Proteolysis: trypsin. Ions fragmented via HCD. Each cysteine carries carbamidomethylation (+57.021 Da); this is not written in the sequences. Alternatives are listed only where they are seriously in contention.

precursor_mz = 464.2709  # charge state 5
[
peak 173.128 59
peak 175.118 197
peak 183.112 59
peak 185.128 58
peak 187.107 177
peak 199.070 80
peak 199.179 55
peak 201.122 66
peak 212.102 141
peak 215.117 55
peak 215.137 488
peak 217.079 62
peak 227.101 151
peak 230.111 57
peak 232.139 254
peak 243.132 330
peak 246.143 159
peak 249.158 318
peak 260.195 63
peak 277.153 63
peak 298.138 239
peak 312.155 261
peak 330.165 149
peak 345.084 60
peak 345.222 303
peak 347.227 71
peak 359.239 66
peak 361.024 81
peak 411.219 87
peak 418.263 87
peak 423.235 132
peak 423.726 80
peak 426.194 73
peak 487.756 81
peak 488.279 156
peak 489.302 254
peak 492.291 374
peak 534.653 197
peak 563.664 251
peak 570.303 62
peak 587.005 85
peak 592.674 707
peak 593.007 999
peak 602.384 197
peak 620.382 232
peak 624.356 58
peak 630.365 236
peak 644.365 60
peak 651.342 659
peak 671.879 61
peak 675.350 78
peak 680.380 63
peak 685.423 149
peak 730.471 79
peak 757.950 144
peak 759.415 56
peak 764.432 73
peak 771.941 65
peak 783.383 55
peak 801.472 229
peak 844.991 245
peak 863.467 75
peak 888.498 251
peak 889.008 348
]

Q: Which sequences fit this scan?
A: IESVLSSSGKRLGCIKIAASLK
ID confidence: 99%

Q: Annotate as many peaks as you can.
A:
ion	m/z
y2	260.195
y3	347.227
y4	418.263
y5	489.302
y6	602.384
y7	730.471
y14 2+	757.950
y15 2+	801.472
y15 3+	534.653
y16 2+	844.991
y16 3+	563.664
y17 2+	888.498
y17 3+	592.674
y18 3+	630.365
b2	243.132
b3	330.165
y4-NH3 2+	201.122
b3-H2O	312.155
b4-H2O	411.219
a2	215.137
int AAS-H2O	212.102
int AAS	230.111
y17 3+ iso1	593.007
y17 2+ iso1	889.008

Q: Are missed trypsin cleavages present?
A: Yes, 3: after K10, R11 and K16.